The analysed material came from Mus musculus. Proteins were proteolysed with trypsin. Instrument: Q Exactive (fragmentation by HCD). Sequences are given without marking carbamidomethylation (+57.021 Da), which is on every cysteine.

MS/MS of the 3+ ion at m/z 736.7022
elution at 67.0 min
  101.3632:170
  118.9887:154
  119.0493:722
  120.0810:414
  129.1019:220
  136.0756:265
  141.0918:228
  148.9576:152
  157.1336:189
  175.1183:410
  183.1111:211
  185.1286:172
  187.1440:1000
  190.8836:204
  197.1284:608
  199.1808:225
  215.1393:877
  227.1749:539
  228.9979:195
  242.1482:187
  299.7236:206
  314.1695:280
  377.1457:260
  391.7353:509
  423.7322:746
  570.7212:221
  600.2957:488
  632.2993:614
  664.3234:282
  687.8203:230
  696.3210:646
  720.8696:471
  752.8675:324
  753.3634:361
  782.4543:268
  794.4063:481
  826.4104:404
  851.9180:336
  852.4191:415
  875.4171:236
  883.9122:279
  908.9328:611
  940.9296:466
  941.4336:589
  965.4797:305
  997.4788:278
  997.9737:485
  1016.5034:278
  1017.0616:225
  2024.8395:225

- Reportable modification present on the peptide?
  Yes, the peptide bears oxidation on M18.

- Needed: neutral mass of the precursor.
  2207.085 Da, where the mass equals 3 times (m/z − 1.00728).

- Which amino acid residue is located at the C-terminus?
  Residue: arginine (R).

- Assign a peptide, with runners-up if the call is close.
  ITLNDFLQGMNDIRPSAM(+15.99)R (good) / ITLNDFLQGM(+15.99)NDIRPSAMR (speculative)
The site of the modification is ambiguous.

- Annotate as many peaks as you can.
  120.0810 [immonium F]; 175.1183 [y1]; 187.1440 [a2]; 197.1284 [b2-18]; 215.1393 [b2]; 242.1482 [LQ internal]; 377.1457 [NDF internal]; 391.7353 [y7-64^2]; 423.7322 [y7^2]; 600.2957 [y11-64^2]; 632.2993 [y11^2]; 664.3234 [y12-64^2]; 687.8203 [y12-17^2]; 696.3210 [y12^2]; 720.8696 [y13-64^2]; 752.8675 [y13^2]; 753.3634 [y13^2 isotope]; 782.4543 [y7-64]; 794.4063 [y14-64^2]; 826.4104 [y14^2]; 851.9180 [y15-64^2]; 852.4191 [y15-64^2 isotope]; 875.4171 [y15-17^2]; 883.9122 [y15^2]; 908.9328 [y16-64^2]; 940.9296 [y16^2]; 941.4336 [y16^2 isotope]; 965.4797 [y17-64^2]; 997.4788 [y17^2]; 997.9737 [y17^2 isotope]

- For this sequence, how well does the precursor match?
  The mass error is +0.9 ppm, as the calculated m/z is 736.7015.